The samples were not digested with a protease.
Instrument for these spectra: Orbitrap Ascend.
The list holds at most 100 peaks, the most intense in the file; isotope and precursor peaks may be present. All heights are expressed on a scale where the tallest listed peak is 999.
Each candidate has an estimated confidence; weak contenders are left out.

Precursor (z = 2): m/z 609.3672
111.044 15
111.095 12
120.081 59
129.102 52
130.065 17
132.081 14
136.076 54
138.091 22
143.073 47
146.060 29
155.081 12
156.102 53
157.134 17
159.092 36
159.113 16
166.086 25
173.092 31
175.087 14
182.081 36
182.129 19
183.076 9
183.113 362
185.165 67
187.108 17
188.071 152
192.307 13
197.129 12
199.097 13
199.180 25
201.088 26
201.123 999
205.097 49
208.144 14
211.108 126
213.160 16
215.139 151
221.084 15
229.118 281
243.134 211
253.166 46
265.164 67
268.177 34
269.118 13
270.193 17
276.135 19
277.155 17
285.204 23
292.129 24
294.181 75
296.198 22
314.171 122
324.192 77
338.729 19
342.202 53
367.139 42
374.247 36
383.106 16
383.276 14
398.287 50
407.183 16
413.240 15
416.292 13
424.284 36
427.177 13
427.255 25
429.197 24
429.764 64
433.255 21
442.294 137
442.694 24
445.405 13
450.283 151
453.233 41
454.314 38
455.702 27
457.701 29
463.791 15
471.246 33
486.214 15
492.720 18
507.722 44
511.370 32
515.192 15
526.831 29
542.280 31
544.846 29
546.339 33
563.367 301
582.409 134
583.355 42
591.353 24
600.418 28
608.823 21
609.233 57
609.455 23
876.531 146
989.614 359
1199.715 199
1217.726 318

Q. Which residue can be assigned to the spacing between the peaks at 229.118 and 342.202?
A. The two peaks differ by 113.084; this matches leucine or isoleucine (L/I), residue mass 113.084.

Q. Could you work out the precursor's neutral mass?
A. Applying (m/z − 1.00728) × 2 yields 1216.720 Da.

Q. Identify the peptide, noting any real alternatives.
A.
* EVIEALLRKF [0.99]

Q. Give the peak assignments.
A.
ion	m/z
Imm-F	120.081
y1	166.086
internal-EA-CO	173.092
internal-EA-H2O	183.076
internal-VI-CO	185.165
internal-EA	201.088
a2	201.123
b2-H2O	211.108
internal-VI	213.160
internal-IE-CO	215.139
b2	229.118
internal-IE	243.134
internal-LR	270.193
y2-NH3	277.155
internal-RK	285.204
y2	294.181
internal-IEA	314.171
b3-H2O	324.192
y5++	338.729
b3	342.202
y6++	374.247
internal-LLR	383.276
internal-LRK	398.287
internal-VIEA	413.240
internal-IEAL	427.255
y7-H2O++	429.764
y3-NH3	433.255
y3	450.283
b4-H2O	453.233
internal-ALLR	454.314
b4	471.246
internal-LLRK	511.370
b9++	526.831
b5	542.280
y9++	544.846
y4-NH3	546.339
y4	563.367
y7	876.531
y8	989.614
p	1217.726

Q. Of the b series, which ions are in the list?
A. b2, b3, b4, b5 and b9.

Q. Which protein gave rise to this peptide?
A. Ras association domain-containing protein 1 (RASSF1, Q9NS23), residues 228 to 237.

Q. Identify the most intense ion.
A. The peak at m/z 201.123 is the ion a2, which here means the first 2 residues (EV), charge 1+, minus CO.